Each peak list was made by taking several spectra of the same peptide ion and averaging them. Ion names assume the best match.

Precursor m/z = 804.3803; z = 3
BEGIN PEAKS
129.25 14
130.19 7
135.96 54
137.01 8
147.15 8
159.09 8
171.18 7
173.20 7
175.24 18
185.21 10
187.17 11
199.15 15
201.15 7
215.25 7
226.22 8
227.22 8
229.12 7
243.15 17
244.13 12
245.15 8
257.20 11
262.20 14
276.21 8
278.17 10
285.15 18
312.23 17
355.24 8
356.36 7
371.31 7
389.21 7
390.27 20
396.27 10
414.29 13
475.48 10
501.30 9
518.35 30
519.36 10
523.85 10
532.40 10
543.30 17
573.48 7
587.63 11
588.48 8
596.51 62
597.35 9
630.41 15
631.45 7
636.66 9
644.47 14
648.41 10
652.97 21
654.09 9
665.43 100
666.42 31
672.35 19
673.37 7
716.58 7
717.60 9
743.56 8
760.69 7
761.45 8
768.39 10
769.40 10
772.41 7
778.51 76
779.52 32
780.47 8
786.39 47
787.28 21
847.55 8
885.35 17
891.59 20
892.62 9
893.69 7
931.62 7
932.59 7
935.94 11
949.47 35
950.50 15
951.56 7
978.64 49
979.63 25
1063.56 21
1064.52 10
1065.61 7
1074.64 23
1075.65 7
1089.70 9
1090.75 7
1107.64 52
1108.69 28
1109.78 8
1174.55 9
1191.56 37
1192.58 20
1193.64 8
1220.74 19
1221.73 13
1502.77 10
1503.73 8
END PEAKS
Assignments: y1 +R (175.24) | y2 +S (262.20) | y3 +Q (390.27) | y4 +Q (518.35) | y5 +F (665.43) | y6 +L (778.51) | y7 +L (891.59) | y8 +S (978.64) | y9 +E (1107.64) | y10 +L (1220.74) | b2 +HF (285.15) | b3 +E (414.29) | b4 +E (543.30) | b5 +E (672.35) | b6 +N (786.39) | b7 +Y (949.47) | b7 2+ (475.48) | b8 +N (1063.56) | b8 2+ (532.40) | b9 +Q (1191.56) | b9 2+ (596.51) | b10 2+ +L (652.97) | b11 2+ +E (717.60) | y4-NH3 (501.30) | y5-NH3 (648.41) | y9-H2O (1089.70) | b3-H2O (396.27) | b6-H2O (768.39) | b6-NH3 (769.40) | b9-NH3 (1174.55) | a2 (257.20) | imm(Y) (135.96) | y4 isotope (519.36) | y5 isotope (666.42) | b5 isotope (673.37) | y6 isotope (779.52) | b6 isotope (787.28) | y7 isotope (892.62) | b7 isotope (950.50) | y8 isotope (979.63) | b8 isotope (1064.52) | y9-H2O isotope (1090.75) | y9 isotope (1108.69) | b9 isotope (1192.58) | y10 isotope (1221.73)
Peptide matches:
1. HFEEENYNQLESLLFQQSR (0.99)
Formula: C106H155N29O36
Stretches of unproven order: H1-F2

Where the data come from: This sample is of Zea mays origin. The method of fragmentation was HCD. Fragment tolerance: 0.5 m/z.